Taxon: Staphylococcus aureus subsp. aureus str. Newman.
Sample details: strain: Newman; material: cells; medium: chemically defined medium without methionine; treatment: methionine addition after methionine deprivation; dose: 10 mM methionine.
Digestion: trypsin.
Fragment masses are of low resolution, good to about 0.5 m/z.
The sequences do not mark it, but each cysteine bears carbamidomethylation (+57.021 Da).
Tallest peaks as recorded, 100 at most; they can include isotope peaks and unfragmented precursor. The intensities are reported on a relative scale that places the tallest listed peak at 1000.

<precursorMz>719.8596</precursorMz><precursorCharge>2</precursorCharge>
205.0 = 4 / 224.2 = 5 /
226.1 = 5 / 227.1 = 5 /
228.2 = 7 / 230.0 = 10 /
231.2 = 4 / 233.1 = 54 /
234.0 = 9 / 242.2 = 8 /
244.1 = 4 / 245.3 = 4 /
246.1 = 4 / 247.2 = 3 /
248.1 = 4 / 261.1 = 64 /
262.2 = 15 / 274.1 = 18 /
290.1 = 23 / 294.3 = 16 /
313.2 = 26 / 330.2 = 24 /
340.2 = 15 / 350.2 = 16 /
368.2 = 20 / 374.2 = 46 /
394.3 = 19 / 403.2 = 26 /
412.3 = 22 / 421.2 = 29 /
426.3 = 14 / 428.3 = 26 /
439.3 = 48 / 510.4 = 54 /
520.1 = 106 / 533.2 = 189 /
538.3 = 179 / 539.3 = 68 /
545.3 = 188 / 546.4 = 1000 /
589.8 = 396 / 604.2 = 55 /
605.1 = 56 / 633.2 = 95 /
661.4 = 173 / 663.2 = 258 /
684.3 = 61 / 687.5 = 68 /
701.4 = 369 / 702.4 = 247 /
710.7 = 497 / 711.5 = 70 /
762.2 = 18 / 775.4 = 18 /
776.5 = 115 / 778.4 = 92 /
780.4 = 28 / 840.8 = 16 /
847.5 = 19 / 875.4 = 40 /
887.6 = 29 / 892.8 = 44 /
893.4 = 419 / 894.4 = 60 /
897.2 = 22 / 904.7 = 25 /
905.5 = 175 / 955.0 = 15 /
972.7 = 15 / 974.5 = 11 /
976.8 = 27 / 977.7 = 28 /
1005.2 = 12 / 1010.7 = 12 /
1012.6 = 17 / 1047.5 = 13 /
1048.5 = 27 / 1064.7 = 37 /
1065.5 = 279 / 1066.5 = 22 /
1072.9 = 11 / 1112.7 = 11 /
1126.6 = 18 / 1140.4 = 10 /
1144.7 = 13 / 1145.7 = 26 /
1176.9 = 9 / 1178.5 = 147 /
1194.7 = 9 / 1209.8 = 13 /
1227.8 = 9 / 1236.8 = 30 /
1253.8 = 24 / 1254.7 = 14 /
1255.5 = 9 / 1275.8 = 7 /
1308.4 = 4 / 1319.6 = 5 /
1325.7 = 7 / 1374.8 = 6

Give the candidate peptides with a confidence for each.
IFICEDDPK(+8.01)QR(+10.01)
Confidence: secure

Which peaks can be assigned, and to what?
a2 233.1, b2 261.1, y2 313.2, b3 374.2, y8++ 533.2, y4 546.4, y9++ 589.8, y5 661.4, y10++ or b5 663.2, prec-H2O++ 710.7, y6 776.5, b6 778.4, b7-H2O 875.4, y7-H2O 887.6, b7 893.4, b7 13C 894.4, y7 905.5, y8-NH3 1048.5, y8 1065.5, y8 13C 1066.5, y9 1178.5

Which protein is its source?
Accessory gene regulator protein A (agrA, P0A0I7), residues 3 to 13; it is shared, with other genes numbering 4.